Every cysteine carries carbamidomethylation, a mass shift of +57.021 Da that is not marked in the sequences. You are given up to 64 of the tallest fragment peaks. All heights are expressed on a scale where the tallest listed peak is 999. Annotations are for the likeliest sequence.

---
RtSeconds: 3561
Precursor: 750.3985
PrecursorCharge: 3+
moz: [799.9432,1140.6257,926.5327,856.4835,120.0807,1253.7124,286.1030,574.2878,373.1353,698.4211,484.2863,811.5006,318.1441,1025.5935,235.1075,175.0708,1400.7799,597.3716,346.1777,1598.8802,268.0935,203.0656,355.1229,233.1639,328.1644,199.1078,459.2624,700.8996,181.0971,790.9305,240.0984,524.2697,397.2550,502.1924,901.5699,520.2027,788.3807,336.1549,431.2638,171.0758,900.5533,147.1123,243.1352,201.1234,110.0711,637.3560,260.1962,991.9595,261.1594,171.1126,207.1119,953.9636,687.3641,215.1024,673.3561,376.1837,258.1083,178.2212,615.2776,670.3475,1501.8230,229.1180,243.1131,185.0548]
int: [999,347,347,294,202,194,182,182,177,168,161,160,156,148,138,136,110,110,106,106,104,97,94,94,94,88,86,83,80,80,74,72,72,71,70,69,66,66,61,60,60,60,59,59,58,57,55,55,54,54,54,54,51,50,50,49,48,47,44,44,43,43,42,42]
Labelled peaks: 110.0711 [imm H] | 120.0807 [imm F] | 147.1123 [y_1+] | 171.1126 [int. PT-CO] | 175.0708 [a_2+] | 181.0971 [int. PT-H2O] | 185.0548 [b_2-H2O+] | 199.1078 [int. PT] | 201.1234 [int. IS] | 203.0656 [b_2+] | 207.1119 [int. SF-CO] | 215.1024 [int. DV] | 229.1180 [int. LD] | 233.1639 [int. FL-CO] | 235.1075 [int. SF] | 260.1962 [y_2+] | 261.1594 [int. FL] | 286.1030 [b_3-H2O+] | 318.1441 [int. TSF-H2O] | 328.1644 [int. PTF-H2O] | 336.1549 [int. TSF] | 346.1777 [int. PTF] | 373.1353 [b_4-H2O+] | 376.1837 [int. FLD] | 397.2550 [y_3+] | 459.2624 [int. FLPT] | 484.2863 [y_4+] | 520.2027 [b_5-H2O+] | 574.2878 [int. PTFLD] | 597.3716 [y_5+] | 673.3561 [int. PTFLDV] | 698.4211 [y_6+] | 700.8996 [y_12++] | 790.9305 [y_14-H2O++] | 799.9432 [y_14++] | 811.5006 [y_7+] | 856.4835 [y_15++] | 926.5327 [y_8+] | 1025.5935 [y_9+] | 1140.6257 [y_10+] | 1253.7124 [y_11+] | 1400.7799 [y_12+] | 1501.8230 [y_13+] | 1598.8802 [y_14+]
Hits:
1. DSTSFLPTFLDVDLTISHIK - 99%
Formula: C103H161N23O33
Monoisotopic mass: 2248.1627 Da
Precursor mass error: +4.9 ppm
Matched intensity: 83%
Cleavages seen: 16 of 19
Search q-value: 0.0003

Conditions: The sample: run type: standard; material: synthetic tryptic peptide pool. Fragmentation by HCD; spectra measured on Orbitrap Fusion ETD. Source: synthetic peptides.